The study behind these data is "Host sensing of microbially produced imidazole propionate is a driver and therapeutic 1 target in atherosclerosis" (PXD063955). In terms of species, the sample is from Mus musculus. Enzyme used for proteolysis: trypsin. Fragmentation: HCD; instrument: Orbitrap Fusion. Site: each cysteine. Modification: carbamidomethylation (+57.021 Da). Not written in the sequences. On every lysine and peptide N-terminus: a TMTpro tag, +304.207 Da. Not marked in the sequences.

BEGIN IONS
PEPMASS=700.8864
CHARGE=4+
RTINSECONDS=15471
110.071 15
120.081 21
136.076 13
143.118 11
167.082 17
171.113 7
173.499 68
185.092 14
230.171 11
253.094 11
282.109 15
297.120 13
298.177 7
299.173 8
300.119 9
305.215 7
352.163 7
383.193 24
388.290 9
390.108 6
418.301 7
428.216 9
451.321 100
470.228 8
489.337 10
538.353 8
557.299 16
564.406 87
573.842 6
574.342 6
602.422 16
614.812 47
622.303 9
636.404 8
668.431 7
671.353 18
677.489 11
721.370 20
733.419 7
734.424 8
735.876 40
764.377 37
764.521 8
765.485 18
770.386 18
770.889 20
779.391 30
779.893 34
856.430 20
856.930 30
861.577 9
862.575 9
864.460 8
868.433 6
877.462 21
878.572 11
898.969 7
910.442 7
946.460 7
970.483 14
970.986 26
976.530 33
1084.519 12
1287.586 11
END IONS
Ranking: {"DTQDIVHDLESPGIDPSIIK": "99%"}
PTMs: only the fixed ones
Calculated monoisotopic mass: 2799.5151 Da
Error: +0.5 ppm
Matched intensity: 68%
Bonds covered: 14 of 19
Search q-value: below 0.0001
Protein match: Microtubule-actin cross-linking factor 1, isoforms 6/7 (Macf1, Q69ZZ9)
Location: 1941-1960
Neutral mass: 2799.516 Da
Interpreted peaks: y1 451.321 | y2 564.406 | y3 677.489 | y4 764.521 | y5 861.577 | b4 764.377 | b5 877.462 | b6 976.530 | b7++ 557.299 | b8++ 614.812 | b9++ 671.353 | b10++ 735.876 | b11++ 779.391 | b13++ 856.430 | b15++ 970.483 | b11-H2O++ 770.386 | internal GI-CO 143.118 | internal SP-H2O 167.082 | internal GI 171.113 | internal SP 185.092 | internal HD 253.094 | internal DPS-H2O 282.109 | internal PSI 298.177 | internal DPS 300.119 | internal VHD 352.163 | internal PGID 383.193 | immonium H 110.071 | whole tag 305.215 | b11-H2O++ M+1 770.889 | b11++ M+1 779.893 | b13++ M+1 856.930 | y5 M+1 862.575 | b15++ M+1 970.986